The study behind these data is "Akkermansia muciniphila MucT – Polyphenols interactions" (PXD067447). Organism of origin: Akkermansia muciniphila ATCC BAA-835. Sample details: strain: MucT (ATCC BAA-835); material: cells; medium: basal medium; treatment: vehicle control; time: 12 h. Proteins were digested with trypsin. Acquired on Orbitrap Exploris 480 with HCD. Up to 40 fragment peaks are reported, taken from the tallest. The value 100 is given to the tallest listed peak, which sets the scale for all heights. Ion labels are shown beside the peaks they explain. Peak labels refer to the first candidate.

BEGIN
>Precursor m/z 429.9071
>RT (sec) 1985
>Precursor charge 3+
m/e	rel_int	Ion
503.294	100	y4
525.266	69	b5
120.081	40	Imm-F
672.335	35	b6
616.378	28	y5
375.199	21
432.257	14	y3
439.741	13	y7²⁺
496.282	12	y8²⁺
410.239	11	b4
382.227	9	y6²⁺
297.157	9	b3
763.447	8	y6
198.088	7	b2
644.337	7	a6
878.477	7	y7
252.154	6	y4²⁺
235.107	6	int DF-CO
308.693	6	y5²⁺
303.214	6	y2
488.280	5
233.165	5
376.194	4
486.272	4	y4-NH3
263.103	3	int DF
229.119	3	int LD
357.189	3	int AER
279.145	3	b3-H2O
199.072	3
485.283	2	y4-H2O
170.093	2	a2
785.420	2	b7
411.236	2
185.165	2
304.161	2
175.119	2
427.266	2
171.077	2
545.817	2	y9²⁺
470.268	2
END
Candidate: QS(-18.01)VLDFIAERK
Posterior probability: 85%
Precursor error: +0.9 ppm | Intensity explained: 89% | Bond coverage: 8 of 10 | Taxon: Akkermansia muciniphila | Measured neutral mass: 1286.699 Da | Order not fixed by the main ion series: Q1-S2, R10-K11